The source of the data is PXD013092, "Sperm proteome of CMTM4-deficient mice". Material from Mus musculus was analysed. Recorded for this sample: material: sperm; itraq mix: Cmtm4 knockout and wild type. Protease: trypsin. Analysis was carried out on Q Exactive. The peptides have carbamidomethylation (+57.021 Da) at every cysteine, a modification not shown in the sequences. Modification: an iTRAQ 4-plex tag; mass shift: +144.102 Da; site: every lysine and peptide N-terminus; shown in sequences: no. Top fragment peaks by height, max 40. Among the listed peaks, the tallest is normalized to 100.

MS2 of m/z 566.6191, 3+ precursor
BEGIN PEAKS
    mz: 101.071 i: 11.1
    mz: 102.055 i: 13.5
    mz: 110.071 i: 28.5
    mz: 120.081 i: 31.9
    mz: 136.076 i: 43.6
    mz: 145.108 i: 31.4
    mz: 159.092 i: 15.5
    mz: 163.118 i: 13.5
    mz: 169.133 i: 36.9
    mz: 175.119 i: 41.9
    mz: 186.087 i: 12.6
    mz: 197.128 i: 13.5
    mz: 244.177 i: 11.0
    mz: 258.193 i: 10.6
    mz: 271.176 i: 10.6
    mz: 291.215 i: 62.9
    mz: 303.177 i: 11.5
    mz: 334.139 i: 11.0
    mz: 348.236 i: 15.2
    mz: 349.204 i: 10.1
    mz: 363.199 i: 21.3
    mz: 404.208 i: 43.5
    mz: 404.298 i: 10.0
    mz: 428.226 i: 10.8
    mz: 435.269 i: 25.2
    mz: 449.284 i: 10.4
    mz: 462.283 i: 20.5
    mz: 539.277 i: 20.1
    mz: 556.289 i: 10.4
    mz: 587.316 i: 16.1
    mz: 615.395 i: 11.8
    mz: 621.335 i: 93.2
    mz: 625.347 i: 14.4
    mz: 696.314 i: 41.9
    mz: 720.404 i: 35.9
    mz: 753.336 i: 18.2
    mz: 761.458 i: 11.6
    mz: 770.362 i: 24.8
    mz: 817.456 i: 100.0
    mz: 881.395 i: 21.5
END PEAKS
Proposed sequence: VCYEGQPVGEFIR
P(correct): 99%
Calculated monoisotopic mass: 1696.8365 Da
Mass error: -0.6 ppm
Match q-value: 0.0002
From protein: Glycerol-3-phosphate dehydrogenase [NAD(+)], cytoplasmic (Gpd1, P13707)
Residues: 328-340
Measured neutral mass: 1696.835 Da
Marked peaks: immonium Q (101.071), immonium E (102.055), immonium F (120.081), immonium Y (136.076), cleaved tag (145.108), int. PV-CO (169.133), y1 (175.119), int. GQ (186.087), int. PV (197.128), b1 (244.177), y2-NH3 (271.176), int. GEF (334.139), b2 (404.208), y3 (435.269), a3 (539.277), y5 (621.335), b4 (696.314), y6 (720.404), b5 (753.336), y7 (817.456), b6 (881.395)